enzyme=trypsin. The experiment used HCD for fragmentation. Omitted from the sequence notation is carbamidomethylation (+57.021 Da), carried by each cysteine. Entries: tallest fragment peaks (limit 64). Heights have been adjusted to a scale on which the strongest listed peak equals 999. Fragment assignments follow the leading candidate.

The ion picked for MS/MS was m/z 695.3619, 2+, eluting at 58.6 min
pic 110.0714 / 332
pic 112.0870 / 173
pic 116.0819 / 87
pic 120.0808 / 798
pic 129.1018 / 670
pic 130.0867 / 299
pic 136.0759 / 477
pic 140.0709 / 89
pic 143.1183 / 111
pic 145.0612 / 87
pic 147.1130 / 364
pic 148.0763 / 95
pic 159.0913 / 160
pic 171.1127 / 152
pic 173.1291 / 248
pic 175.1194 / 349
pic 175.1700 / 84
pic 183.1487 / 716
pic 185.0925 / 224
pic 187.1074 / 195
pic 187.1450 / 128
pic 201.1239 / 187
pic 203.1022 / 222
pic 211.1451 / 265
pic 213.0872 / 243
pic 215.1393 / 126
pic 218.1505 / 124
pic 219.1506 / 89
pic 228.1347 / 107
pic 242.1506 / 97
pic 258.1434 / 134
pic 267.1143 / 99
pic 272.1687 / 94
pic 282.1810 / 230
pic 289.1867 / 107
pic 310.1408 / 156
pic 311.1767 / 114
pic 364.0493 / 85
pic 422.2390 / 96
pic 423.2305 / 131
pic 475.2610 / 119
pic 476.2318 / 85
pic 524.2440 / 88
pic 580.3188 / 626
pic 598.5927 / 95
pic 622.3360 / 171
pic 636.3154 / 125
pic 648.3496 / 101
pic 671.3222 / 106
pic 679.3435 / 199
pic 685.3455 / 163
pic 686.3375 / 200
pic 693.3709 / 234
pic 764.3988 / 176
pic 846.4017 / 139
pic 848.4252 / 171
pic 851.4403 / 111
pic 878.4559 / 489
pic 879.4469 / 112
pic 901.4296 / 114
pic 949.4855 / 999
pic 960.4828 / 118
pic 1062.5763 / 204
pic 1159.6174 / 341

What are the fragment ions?
147.1130 (y1), 218.1505 (y2), 289.1867 (y3), 475.2610 (y4), 622.3360 (y5), 693.3709 (y6), 764.3988 (y7), 878.4559 (y8), 949.4855 (y9), 1062.5763 (y10), 1159.6174 (y11), 580.3188 (y11^2), 129.1018 (y1-H2O), 130.0867 (y1-NH3), 201.1239 (y2-NH3), 213.0872 (b2-H2O), 310.1408 (b3-H2O), 423.2305 (b4-H2O), 679.3435 (b7-H2O), 203.1022 (a2), 183.1487 (internal-PL-CO), 211.1451 (internal-PL), 282.1810 (internal-PLA), 476.2318 (internal-AAFW), 120.0808 (imm F), 159.0913 (imm W)

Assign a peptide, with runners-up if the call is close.
ETPLANAAFWAAK
How sure: confident, 99%

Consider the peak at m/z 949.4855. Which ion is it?
The ion at m/z 949.4855 is y9, corresponding to the last 9 residues (ANAAFWAAK), charge 1+.

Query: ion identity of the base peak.
What appears at m/z 949.4855 is y9, namely the last 9 residues (ANAAFWAAK), charge 1+.

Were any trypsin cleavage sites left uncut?
No missed cleavages.

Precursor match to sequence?
Computed m/z 695.3617, giving +0.3 ppm error.